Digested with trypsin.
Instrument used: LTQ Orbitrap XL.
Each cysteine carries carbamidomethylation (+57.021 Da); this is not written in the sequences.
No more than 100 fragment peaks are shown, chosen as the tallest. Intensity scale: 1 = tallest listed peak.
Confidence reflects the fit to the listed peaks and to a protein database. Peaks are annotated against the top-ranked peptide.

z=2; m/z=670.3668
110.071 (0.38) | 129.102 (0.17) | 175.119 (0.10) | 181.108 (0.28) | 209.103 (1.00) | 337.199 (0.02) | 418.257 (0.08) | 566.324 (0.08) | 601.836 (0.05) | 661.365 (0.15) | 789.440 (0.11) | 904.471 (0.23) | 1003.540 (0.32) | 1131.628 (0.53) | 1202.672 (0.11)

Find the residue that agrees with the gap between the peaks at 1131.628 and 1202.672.
The interval measures 71.044 and matches alanine (A), residue mass 71.037.

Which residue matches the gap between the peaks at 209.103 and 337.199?
They sit 128.096 apart, and that matches lysine (K) (residue mass 128.095).

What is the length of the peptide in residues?
Length: 12 residues.

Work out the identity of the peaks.
110.071 (imm H), 175.119 (y1), 181.108 (a2), 209.103 (b2), 337.199 (b3), 418.257 (b4-H2O), 566.324 (y10 2+), 601.836 (y11 2+), 661.365 (p-H2O 2+), 789.440 (y7), 904.471 (y8), 1003.540 (y9), 1131.628 (y10), 1202.672 (y11)

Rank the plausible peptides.
1) HAKVDLSTLAER (confidence 99%)

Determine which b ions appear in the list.
b2 and b3.

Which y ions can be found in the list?
y1, y7, y8, y9, y10 and y11.

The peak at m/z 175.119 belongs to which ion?
m/z 175.119, ion y1, the last residue (R), charge 1+.